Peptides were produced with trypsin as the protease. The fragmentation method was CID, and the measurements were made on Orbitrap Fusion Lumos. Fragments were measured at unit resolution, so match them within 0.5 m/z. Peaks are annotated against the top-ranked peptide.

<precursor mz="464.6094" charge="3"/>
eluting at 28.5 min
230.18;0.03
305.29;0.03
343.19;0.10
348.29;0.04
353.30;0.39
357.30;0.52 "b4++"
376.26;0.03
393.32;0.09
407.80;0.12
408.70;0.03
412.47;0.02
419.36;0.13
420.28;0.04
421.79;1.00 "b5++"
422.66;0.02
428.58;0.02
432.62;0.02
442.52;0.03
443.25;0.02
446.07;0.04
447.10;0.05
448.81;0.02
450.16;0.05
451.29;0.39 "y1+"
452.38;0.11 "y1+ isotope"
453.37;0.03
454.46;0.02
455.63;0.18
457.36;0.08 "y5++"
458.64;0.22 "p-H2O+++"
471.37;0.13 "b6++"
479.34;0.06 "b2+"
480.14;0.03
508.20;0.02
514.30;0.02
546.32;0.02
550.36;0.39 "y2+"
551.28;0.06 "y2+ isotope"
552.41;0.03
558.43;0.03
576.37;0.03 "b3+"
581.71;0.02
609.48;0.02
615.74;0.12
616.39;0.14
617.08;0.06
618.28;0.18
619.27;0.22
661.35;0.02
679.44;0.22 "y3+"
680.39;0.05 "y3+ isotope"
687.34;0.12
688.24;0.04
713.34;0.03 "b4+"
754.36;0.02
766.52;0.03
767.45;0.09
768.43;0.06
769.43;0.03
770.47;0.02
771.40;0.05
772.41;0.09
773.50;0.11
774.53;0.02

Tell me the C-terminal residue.
Lysine (K)

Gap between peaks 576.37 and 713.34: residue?
The step is 136.97; histidine (H) has residue mass 137.06 and matches it.

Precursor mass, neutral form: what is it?
Neutral mass = 3 × (m/z − 1.00728) = 1390.806 Da.

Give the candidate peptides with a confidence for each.
(tmtpro)-SSPHEVK(tmtpro)
Est. probability: 99%

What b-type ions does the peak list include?
b2, b3, b4, b5 and b6.

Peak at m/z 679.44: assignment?
m/z 679.44 = y3+; the last 3 residues (EVK), charge 1+.